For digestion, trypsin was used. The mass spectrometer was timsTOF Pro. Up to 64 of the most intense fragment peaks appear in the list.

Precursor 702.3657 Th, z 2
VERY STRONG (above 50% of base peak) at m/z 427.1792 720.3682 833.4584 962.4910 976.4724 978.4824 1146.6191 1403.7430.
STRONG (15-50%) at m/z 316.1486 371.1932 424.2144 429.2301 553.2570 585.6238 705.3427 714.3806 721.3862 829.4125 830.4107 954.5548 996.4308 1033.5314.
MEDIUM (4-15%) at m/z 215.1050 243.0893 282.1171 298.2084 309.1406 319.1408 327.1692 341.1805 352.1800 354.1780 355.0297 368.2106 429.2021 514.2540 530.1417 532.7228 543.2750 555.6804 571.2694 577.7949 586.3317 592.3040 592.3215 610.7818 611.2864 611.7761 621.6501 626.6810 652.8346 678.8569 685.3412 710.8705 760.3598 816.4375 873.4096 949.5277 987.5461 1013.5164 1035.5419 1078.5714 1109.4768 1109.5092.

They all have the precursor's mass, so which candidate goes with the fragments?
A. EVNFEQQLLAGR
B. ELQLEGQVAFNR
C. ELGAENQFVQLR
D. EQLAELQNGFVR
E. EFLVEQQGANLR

D

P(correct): 99%
Fragment ions: 319.1408 is internal-NGF, 352.1800 is y6-NH3++, 371.1932 is b3+, 424.2144 is b4-H2O+, 543.2750 is a5+, 553.2570 is b5-H2O+, 571.2694 is b5+, 592.3215 is y5+, 720.3682 is y6+, 816.4375 is y7-NH3+, 833.4584 is y7+, 962.4910 is y8+, 1033.5314 is y9+, 1146.6191 is y10+